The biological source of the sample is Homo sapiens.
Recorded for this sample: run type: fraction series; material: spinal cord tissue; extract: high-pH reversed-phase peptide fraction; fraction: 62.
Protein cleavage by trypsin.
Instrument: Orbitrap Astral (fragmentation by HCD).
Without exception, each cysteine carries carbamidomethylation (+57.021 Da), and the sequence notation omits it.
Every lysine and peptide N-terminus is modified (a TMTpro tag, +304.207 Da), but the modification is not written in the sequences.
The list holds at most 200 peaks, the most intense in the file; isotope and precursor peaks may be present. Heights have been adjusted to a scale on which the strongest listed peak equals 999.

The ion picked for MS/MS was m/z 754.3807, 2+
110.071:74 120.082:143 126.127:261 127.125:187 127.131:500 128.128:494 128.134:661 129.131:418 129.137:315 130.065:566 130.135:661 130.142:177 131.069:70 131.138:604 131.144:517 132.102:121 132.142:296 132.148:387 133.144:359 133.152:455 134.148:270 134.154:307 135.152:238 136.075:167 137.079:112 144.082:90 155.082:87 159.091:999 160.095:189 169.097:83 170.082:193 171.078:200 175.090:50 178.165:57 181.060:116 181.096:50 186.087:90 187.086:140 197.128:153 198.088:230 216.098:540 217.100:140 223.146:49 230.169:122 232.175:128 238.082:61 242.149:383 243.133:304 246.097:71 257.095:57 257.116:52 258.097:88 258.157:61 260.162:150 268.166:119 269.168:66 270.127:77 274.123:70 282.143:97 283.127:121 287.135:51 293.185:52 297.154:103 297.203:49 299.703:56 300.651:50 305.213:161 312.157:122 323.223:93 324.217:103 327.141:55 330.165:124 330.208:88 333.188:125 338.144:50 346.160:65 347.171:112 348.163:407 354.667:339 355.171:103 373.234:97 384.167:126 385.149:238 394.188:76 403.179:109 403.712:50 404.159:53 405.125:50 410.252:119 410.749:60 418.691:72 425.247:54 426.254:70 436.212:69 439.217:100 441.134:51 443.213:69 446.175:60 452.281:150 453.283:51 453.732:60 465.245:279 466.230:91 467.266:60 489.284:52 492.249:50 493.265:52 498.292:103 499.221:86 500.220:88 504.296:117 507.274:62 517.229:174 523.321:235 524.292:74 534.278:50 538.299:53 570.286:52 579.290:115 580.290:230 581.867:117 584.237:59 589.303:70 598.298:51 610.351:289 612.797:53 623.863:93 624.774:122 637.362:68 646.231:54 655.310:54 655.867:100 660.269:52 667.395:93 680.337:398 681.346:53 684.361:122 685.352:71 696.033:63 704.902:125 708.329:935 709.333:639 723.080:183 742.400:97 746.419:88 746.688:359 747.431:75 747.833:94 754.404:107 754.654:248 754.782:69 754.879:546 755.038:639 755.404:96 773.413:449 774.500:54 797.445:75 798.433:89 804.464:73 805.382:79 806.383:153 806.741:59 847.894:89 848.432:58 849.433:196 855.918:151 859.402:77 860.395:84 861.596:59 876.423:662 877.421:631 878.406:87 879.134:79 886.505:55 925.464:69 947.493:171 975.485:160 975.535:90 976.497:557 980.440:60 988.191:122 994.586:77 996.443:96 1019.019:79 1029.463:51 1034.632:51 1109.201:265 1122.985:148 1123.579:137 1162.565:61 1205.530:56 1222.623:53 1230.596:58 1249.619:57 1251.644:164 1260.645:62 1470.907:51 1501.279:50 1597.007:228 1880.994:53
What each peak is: [(260.16, "y2 +QL"), (465.25, "b1 +C"), (579.29, "b2 +N"), (708.33, "b3 +E"), (805.38, "b4 +P"), (876.42, "b5 +A"), (975.49, "b6 +V"), (242.15, "y2-H2O"), (243.13, "y2-NH3"), (330.17, "y3-NH3"), (859.40, "b5-NH3"), (1230.60, "b8-H2O"), (680.34, "a3"), (947.49, "a6"), (268.17, "internal-PAV"), (159.09, "imm. W"), (305.21, "tag ion"), (126.13, "tag reporter"), (127.13, "tag reporter"), (127.13, "tag reporter"), (128.13, "tag reporter"), (128.13, "tag reporter"), (129.13, "tag reporter"), (129.14, "tag reporter"), (130.14, "tag reporter"), (130.14, "tag reporter"), (131.14, "tag reporter"), (131.14, "tag reporter"), (132.14, "tag reporter"), (132.15, "tag reporter"), (133.14, "tag reporter"), (133.15, "tag reporter"), (134.15, "tag reporter"), (134.15, "tag reporter"), (135.15, "tag reporter"), (160.10, "imm. W isotope"), (681.35, "a3 isotope"), (709.33, "b3 isotope"), (877.42, "b5 isotope")]
ID: CNEPAVWSQL (0.99)
Mods: only the fixed ones
Molecular formula: C60[13C]7H103N15[15N]2O20S
Explained intensity: 42%
Bonds covered: 7 of 9
Measured neutral mass: 1506.747 Da
Residues the ladder does not order: W7-S8, Q9-L10